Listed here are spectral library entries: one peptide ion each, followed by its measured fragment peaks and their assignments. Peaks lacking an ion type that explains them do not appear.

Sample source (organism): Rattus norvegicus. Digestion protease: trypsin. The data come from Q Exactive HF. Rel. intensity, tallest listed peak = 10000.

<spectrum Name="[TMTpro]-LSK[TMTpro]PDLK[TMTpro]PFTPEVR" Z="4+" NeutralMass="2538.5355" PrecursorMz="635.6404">
<m_z>2539.538 2266.357 2122.243 2040.262 2022.253 1939.217 1695.094 1602.917 1390.835 1277.750 1149.710 937.632 909.633 845.450 758.472 601.330 505.329 500.282 483.255 418.298 305.214 274.187 175.119</m_z>
<rel>10000 1546 459 836 373 430 2460 2876 3027 509 2362 1066 391 4574 381 397 487 1113 467 968 1211 3946 2028</rel>
<ion>"prec" "b12" "y13" "b10" "b10-H2O" "b9" "b7" "y11" "y9" "y8" "b5" "b3" "a3" "y7" "K[TMTpro]PDL internal" "y5" "b2" "y4" "y4-NH3" "b1" "whole tag" "y2" "y1"</ion>
</spectrum>
Estimated probability: 99%

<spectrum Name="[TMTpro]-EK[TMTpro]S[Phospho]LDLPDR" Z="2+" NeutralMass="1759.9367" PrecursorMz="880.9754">
<m_z>1760.935 1488.845 1276.780 1261.676 1229.719 1163.691 935.579 797.408 744.932 728.391 638.892 500.283 482.273 434.257 406.262 387.199 370.173 305.214 175.119 112.087</m_z>
<rel>2148 619 705 616 534 4963 1096 717 838 669 696 10000 575 973 458 2270 435 2786 6384 798</rel>
<ion>"prec" "b8-H3PO4" "b6-H3PO4" "b5" "y8-H3PO4" "b5-H3PO4" "b3-H3PO4" "y7-H3PO4" "b8-H3PO4++" "y6" "b6-H3PO4++" "y4" "y4-H2O" "b1" "a1" "y3" "y3-NH3" "whole tag" "y1" "imm R-NH3"</ion>
</spectrum>
Estimated probability: 99%

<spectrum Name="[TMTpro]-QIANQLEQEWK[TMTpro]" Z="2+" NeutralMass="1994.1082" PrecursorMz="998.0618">
<m_z>1562.848 1544.807 1516.809 1449.766 1432.741 1378.730 1361.702 1358.724 1341.696 1330.730 1264.687 1247.661 1229.681 1212.657 1201.686 1136.628 1101.623 1084.598 1023.543 1005.531 989.057 972.580 955.553 944.583 894.500 877.473 876.488 859.495 831.501 766.442 731.438 703.442 637.399 617.394 589.399 546.357 518.362 451.320 433.273 405.278 305.214</m_z>
<rel>2550 2167 887 3691 477 2861 612 5996 1168 645 1636 787 3656 532 559 3483 5914 664 4840 1141 1417 4936 476 985 4435 1438 598 7251 1206 4467 3965 544 7454 5011 464 5878 1888 7134 10000 2011 2534</rel>
<ion>"y10" "b10" "a10" "y9" "y9-NH3" "y8" "y8-NH3" "b9" "b9-NH3" "a9" "y7" "y7-NH3" "b8" "b8-NH3" "a8" "y6" "b7" "b7-NH3" "y5" "y5-H2O" "prec-H2O++" "b6" "b6-NH3" "a6" "y4" "y4-NH3" "y4-H2O" "b5" "a5" "y3" "b4" "a4" "y2" "b3" "a3" "b2" "a2" "y1" "b1" "a1" "whole tag"</ion>
</spectrum>
Estimated probability: 99%

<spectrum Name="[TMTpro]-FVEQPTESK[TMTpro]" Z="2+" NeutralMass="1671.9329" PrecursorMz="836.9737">
<m_z>1672.941 1222.626 1221.667 1135.596 1122.596 1107.602 1104.588 1006.556 993.555 976.529 975.544 865.495 847.485 808.453 780.458 768.444 680.394 667.395 652.400 551.352 538.352 523.357 452.283 451.320 424.288 305.215 120.081</m_z>
<rel>10000 480 1118 797 1180 168 303 340 748 941 366 6631 351 4277 873 364 2939 725 367 1714 1548 264 2759 1545 902 1715 199</rel>
<ion>"prec" "b8" "y8" "b7" "y7" "a7" "y7-H2O" "b6" "y6" "y6-NH3" "y6-H2O" "y5" "y5-H2O" "b4" "a4" "y4" "b3" "y3" "a3" "b2" "y2" "a2" "b1" "y1" "a1" "whole tag" "imm F"</ion>
</spectrum>
Estimated probability: 99%